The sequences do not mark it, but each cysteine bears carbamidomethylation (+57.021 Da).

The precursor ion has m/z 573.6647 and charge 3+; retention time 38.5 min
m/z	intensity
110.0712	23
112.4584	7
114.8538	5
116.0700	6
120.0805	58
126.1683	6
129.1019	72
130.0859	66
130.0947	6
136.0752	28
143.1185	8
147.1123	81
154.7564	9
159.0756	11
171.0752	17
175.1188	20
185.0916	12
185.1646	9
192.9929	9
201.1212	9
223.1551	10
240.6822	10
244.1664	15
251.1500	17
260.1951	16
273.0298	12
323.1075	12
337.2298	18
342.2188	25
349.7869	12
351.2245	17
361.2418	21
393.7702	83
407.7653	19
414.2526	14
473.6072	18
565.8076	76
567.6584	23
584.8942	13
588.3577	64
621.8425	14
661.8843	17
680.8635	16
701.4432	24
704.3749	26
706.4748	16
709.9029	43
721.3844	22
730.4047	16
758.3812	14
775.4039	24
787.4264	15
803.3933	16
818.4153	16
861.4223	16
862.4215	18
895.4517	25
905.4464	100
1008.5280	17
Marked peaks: y1 147.1123, y2 260.1951, y3 361.2418, y6 704.3749, y7 818.4153, y8 905.4464, b5 588.3577, b6 701.4432, b6(2+) 351.2245, b7(2+) 407.7653, b10(2+) 565.8076, b13(2+) 730.4047, y1-H2O 129.1019, y1-NH3 130.0859, y11-NH3(2+) 621.8425, b6-H2O(2+) 342.2188, b13-H2O(2+) 721.3844, p-H2O(3+) 567.6584, internal-LS 201.1212, immonium F 120.0805
Likeliest peptide: VFRGKLLSNDEVTIK
Estimated probability: 0.99
Calculated monoisotopic mass: 1717.9727 Da; Bond coverage: 9 of 14; Protein match: Protein TFG (TFG, Q92734); Stretches of unproven order: V1-K5, E11-V12

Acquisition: The sample is from Homo sapiens. Proteolytic enzyme: trypsin. MS/MS fragmentation: HCD.